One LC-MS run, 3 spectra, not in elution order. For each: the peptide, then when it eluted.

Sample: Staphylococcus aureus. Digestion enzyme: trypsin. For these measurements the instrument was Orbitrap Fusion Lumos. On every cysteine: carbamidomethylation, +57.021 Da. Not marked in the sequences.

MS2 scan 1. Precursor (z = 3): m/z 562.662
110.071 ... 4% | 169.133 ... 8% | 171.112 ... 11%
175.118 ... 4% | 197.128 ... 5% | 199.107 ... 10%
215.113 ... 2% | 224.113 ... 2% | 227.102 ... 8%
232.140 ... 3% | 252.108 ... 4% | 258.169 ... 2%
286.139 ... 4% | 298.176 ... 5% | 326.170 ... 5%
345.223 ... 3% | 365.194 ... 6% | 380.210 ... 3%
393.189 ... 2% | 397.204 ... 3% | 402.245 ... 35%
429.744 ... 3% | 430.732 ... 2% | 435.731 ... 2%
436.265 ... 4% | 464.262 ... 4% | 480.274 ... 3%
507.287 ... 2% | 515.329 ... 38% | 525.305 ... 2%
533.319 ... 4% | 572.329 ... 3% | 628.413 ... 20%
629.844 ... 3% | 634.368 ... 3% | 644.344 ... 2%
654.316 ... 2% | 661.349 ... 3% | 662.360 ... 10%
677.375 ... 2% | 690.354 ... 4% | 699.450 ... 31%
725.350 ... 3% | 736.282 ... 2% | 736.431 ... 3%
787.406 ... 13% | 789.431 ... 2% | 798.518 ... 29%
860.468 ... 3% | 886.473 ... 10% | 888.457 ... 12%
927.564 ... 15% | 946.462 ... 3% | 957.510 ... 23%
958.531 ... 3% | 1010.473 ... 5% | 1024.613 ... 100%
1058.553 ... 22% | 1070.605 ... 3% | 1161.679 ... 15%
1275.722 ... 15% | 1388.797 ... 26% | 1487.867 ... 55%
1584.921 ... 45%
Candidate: TPVINHPEVAILGIGR, probability 99%
Ion assignments: 110.071 = immonium H, 169.133 = internal PV-28, 171.112 = a2, 175.118 = y1, 197.128 = internal PV, 199.107 = b2, 215.113 = y2-17, 224.113 = internal NH-28, 227.102 = internal PE, 232.140 = y2, 252.108 = internal NH, 258.169 = y5^2+, 298.176 = b3, 326.170 = internal PEV, 345.223 = y3, 365.194 = internal INH, 380.210 = b7^2+, 397.204 = internal PEVA, 402.245 = y4, 435.731 = b8-18^2+, 464.262 = internal VINH, 507.287 = b5-18, 515.329 = y5, 525.305 = b5, 572.329 = y11-18^2+, 628.413 = y6, 629.844 = y12-17^2+, 634.368 = a6, 644.344 = b6-18, 662.360 = b6, 699.450 = y7, 798.518 = y8, 888.457 = b8, 927.564 = y9, 1024.613 = y10, 1058.553 = b10, 1161.679 = y11, 1275.722 = y12, 1388.797 = y13, 1487.867 = y14, 1584.921 = y15
Recorded at 68.9 min

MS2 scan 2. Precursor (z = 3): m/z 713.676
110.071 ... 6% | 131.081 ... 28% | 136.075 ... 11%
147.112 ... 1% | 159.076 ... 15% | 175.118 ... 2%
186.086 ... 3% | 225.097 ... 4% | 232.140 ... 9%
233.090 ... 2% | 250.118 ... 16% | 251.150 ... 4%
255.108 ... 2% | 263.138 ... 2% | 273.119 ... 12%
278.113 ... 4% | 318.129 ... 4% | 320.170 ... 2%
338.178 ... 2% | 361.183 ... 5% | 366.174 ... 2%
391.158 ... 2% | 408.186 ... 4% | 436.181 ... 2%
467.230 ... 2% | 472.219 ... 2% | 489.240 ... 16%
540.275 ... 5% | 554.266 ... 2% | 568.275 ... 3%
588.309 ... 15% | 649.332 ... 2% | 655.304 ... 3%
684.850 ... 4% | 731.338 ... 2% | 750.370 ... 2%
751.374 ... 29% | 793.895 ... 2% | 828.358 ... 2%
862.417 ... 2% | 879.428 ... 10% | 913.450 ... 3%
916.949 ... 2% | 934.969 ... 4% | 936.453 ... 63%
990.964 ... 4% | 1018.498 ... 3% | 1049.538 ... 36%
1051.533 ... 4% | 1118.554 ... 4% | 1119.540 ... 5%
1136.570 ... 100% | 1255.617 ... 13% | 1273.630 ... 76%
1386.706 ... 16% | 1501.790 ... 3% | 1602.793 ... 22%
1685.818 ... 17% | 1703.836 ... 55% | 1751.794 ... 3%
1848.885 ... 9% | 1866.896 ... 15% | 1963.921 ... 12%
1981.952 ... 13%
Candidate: SANYTTDLHSLGQYVQEGR, probability 99%
Ion assignments: 110.071 = immonium H, 131.081 = a2, 136.075 = immonium Y, 159.076 = b2, 175.118 = y1, 186.086 = internal AN, 225.097 = internal HS, 232.140 = y2, 250.118 = internal NY-28, 251.150 = internal LH, 255.108 = b3-18, 263.138 = internal YV, 273.119 = b3, 278.113 = internal NY, 318.129 = internal TTD, 361.183 = y3, 408.186 = a4, 436.181 = b4, 472.219 = y4-17, 489.240 = y4, 588.309 = y5, 684.850 = y12-18^2+, 751.374 = y6, 879.428 = y7, 936.453 = y8, 990.964 = y17^2+, 1049.538 = y9, 1118.554 = y10-18, 1119.540 = y10-17, 1136.570 = y10, 1255.617 = y11-18, 1273.630 = y11, 1386.706 = y12, 1602.793 = y14, 1685.818 = y15-18, 1703.836 = y15, 1848.885 = y16-18, 1866.896 = y16, 1963.921 = y17-17
Recorded at 57.7 min

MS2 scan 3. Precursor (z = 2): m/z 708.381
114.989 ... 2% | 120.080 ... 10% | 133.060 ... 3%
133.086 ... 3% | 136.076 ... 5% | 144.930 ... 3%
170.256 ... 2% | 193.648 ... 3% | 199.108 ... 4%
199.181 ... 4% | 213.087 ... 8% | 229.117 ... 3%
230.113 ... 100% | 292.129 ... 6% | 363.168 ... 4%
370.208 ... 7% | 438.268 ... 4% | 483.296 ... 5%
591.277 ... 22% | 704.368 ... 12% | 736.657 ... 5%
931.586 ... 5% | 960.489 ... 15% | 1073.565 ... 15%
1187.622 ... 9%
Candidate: DIYQALQQLIPN, probability 99%
Ion assignments: 133.060 = y1, 136.076 = immonium Y, 213.087 = y2-17, 229.117 = b2, 230.113 = y2, 292.129 = internal YQ, 363.168 = internal YQA, 370.208 = internal LQQ, 438.268 = y4-18, 483.296 = internal LQQL, 591.277 = b5, 704.368 = b6, 960.489 = b8, 1073.565 = b9, 1187.622 = y10
Recorded at 138.9 min